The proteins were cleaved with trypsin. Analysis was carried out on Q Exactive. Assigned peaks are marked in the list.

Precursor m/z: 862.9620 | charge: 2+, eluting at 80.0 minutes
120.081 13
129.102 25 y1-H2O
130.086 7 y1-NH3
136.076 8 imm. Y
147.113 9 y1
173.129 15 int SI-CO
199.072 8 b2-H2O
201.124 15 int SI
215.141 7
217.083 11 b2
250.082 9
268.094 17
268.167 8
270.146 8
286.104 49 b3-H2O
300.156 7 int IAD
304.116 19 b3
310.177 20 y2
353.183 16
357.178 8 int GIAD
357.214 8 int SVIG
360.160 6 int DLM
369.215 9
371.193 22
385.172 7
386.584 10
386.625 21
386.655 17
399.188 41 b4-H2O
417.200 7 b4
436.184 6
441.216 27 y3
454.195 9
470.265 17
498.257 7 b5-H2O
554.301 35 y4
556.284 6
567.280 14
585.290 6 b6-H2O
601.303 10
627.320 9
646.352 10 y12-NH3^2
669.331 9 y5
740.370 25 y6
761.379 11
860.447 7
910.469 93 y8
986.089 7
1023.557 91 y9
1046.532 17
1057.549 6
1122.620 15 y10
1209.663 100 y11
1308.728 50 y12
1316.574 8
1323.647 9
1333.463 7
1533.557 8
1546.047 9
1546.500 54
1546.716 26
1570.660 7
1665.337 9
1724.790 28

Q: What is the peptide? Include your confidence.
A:
* ESSIVSVIGIADLMYK [secure]

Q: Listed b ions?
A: b2, b3 and b4.

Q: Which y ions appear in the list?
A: y1, y2, y3, y4, y5, y6, y8, y9, y10, y11 and y12.